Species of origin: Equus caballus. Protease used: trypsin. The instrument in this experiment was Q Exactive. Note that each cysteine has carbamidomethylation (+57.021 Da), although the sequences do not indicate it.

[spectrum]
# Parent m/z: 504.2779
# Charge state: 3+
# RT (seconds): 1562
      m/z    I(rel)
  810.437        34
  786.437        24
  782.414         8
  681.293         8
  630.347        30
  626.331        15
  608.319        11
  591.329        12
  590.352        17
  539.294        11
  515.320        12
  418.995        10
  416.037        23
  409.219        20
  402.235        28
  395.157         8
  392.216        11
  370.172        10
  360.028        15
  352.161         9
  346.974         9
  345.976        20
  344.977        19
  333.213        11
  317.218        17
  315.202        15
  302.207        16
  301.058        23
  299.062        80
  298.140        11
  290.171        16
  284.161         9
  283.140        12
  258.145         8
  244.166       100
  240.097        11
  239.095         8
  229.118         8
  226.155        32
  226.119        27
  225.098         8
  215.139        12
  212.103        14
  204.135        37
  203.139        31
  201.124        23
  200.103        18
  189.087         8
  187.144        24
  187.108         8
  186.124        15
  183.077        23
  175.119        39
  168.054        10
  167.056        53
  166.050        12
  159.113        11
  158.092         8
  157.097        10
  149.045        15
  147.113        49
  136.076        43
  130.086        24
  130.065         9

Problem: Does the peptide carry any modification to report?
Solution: No, none.

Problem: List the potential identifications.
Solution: GAKPQGSVGVDISAPK (firm)

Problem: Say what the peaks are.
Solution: {"y1-NH3": 130.086, "y1": 147.113, "y2-H2O": 226.155, "y2": 244.166, "internal PQG": 283.140, "y3": 315.202, "internal PQGS": 370.172, "y4": 402.235, "y5": 515.320, "b6": 539.294, "b7-H2O": 608.319, "b7": 626.331, "y6": 630.347, "b9": 782.414, "y8": 786.437}